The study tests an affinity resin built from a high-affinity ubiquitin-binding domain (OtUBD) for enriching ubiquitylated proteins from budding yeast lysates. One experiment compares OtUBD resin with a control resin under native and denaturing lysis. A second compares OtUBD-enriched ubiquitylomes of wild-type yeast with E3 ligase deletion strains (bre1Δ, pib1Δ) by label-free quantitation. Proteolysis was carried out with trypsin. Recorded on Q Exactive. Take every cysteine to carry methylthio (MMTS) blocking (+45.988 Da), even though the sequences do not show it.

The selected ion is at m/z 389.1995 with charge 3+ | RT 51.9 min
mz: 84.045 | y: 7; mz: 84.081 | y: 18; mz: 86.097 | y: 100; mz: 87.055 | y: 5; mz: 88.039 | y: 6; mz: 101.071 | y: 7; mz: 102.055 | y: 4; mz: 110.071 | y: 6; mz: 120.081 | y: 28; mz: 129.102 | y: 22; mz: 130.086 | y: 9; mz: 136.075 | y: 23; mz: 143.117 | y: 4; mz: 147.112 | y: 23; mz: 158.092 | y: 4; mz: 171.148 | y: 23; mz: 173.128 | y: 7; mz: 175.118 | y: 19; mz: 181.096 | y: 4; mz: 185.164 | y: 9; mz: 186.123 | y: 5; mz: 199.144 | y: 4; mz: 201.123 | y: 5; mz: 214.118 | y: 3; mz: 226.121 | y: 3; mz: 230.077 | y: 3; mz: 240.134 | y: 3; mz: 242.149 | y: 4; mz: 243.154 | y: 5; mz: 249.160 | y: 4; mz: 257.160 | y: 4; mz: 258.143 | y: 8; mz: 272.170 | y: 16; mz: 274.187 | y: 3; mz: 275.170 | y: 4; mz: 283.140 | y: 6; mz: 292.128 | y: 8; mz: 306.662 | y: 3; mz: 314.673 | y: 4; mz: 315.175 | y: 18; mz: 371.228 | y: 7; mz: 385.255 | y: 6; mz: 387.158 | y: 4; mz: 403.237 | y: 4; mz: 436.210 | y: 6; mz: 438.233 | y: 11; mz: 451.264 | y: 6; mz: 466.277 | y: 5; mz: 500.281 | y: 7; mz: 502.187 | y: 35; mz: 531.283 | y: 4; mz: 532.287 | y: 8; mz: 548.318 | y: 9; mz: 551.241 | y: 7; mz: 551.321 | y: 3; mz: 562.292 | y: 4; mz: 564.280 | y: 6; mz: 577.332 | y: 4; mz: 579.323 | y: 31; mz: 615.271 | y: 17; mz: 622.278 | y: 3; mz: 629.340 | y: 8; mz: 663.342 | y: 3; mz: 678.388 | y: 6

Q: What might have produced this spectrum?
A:
1. DRDDLIYQK (high, 99%)

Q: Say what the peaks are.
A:
84.045  imm(Q-NH3)
84.081  imm(K-NH3)
86.097  imm(L/I)
88.039  a1
101.071  imm(Q)
129.102  y1-H2O
130.086  y1-NH3
136.075  imm(Y)
147.112  y1
257.160  y2-H2O
258.143  y2-NH3
275.170  y2
387.158  b3
438.233  y3
502.187  b4
551.321  y4
615.271  b5